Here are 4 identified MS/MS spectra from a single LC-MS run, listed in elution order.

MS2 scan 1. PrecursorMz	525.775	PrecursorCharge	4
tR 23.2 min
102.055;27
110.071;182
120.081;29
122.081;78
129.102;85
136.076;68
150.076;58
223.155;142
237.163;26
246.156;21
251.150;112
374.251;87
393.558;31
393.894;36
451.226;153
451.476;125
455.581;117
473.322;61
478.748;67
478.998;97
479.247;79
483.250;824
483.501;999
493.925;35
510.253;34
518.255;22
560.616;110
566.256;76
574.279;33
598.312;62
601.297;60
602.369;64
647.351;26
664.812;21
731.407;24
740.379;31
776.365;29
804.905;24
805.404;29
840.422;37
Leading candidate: (+42.01)-KHIAEDADRKYEEVARK
Confidence in the match: 99%
Modifications: acetylation on the N-terminus; Chemical formula: C90H146N28O30; Source protein: Tropomyosin alpha-1 chain (TPM1, P09493); Location: 152-168; Residues the ladder does not order: R9-Y11, A15-K17
Peak assignments: imm E at 102.06 | imm H at 110.07 | y1-H2O at 129.10 | imm Y at 136.08 | y4 2+ at 237.16 | y3 at 374.25 | y9 3+ at 393.56 | y9 3+ M+1 at 393.89 | y11 3+ at 455.58 | y4 at 473.32 | y16 4+ at 483.25 | y16 4+ M+1 at 483.50 | y12 3+ at 493.93 | y14 3+ at 560.62 | y15 3+ at 598.31 | y5 at 602.37 | y10 2+ at 647.35 | y6 at 731.41 | y12 2+ at 740.38 | y13 2+ at 804.91 | y13 2+ M+1 at 805.40 | y14 2+ at 840.42

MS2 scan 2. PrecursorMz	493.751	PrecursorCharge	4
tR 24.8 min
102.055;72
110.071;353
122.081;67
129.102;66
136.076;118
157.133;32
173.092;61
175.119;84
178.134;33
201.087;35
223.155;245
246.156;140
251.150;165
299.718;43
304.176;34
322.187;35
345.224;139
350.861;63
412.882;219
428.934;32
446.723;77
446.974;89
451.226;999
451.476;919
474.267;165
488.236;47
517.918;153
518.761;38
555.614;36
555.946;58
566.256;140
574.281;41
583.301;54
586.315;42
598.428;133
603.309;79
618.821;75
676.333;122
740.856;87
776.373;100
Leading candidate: (+42.01)-KHIAEDADRKYEEVAR
Confidence in the match: 99%
Modifications: acetylation on the N-terminus; Chemical formula: C84H134N26O29; Source protein: Tropomyosin alpha-1 chain (TPM1, P09493); Location: 152-167; Residues the ladder does not order: K1-H2, R9-Y11
Peak assignments: imm E at 102.06 | imm H at 110.07 | imm Y at 136.08 | int. AE-CO at 173.09 | y1 at 175.12 | int. AE at 201.09 | int. HI-CO at 223.16 | y2 at 246.16 | int. HI at 251.15 | int. HIA at 322.19 | y3 at 345.22 | y8 3+ at 350.86 | y10 3+ at 412.88 | y11 3+ at 451.23 | y4 at 474.27 | y13 3+ at 517.92 | y14 3+ at 555.61 | y14 3+ M+1 at 555.95 | y9 2+ at 583.30 | y5 at 603.31 | y10 2+ at 618.82 | y11 2+ at 676.33 | y12 2+ at 740.86 | y13 2+ at 776.37

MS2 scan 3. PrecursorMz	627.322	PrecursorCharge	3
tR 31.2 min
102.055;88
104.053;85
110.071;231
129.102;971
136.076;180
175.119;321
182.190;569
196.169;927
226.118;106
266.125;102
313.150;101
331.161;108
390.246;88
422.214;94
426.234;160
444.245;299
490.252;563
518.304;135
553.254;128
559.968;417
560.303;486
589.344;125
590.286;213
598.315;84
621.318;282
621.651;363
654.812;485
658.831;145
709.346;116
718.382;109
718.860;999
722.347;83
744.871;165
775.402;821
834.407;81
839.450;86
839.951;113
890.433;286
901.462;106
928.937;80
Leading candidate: SDKLKEAETRAEFAER
Confidence in the match: 99%
Modifications: none; Chemical formula: C79H130N24O29; Residues the ladder does not order: A7-E8, T9-R10, A11-E15
Peak assignments: imm E at 102.06 | y1 at 175.12 | b3-H2O at 313.15 | b3 at 331.16 | b4-H2O at 426.23 | b4 at 444.25 | y8 2+ at 490.25 | y14 3+ at 559.97 | y14 3+ M+1 at 560.30 | y10 2+ at 590.29 | y15 3+ at 598.32 | precursor-H2O 3+ at 621.32 | precursor-NH3 3+ at 621.65 | y11 2+ at 654.81 | y12 2+ at 718.86 | y6 at 722.35 | b13-NH3 2+ at 744.87 | y13 2+ at 775.40 | y14 2+ at 839.45 | y14 2+ M+1 at 839.95 | b8 at 901.46

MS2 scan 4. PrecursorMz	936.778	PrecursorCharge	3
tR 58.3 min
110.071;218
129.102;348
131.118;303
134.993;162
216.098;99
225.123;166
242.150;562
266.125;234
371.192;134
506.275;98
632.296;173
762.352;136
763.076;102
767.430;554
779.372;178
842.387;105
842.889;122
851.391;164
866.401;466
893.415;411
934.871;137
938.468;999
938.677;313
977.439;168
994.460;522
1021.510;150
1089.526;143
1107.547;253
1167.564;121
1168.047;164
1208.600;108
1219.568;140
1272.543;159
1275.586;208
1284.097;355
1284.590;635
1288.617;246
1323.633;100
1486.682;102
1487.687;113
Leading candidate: LQEEMLQREEAENTLQSFRQDVD
Confidence in the match: 99%
Modifications: none; Chemical formula: C116H186N34O45S; Source protein: Vimentin (VIM, P08670); Location: 189-211; Residues the ladder does not order: L1-Q2, E4-M5, L6-E12, R19-D21, V22-D23
Peak assignments: int. NT at 216.10 | b2-NH3 at 225.12 | b2 at 242.15 | b3 at 371.19 | y5 at 632.30 | y6-NH3 at 762.35 | y6 at 779.37 | b14-H2O 2+ at 842.39 | b14-NH3 2+ at 842.89 | b14 2+ at 851.39 | y7 at 866.40 | y8-NH3 at 977.44 | y8 at 994.46 | y18 2+ at 1089.53 | y9 at 1107.55 | y10 at 1208.60 | y20 2+ at 1219.57 | y21-NH3 2+ at 1275.59 | y21 2+ at 1284.10 | y21 2+ M+1 at 1284.59 | b21 2+ at 1288.62 | b12 at 1486.68 | b12 M+1 at 1487.69

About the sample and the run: The specimen is from Homo sapiens. The sample: run type: fraction series; material: ureter tissue; clinical group: healthy; extract: whole tissue protein extract, OFFGel isoelectric focusing prefractionation, tryptic digest; method: Q Exactive, 120 min reversed-phase gradient, DDA; fraction: OFFGel fraction 2. Dissociation method: HCD.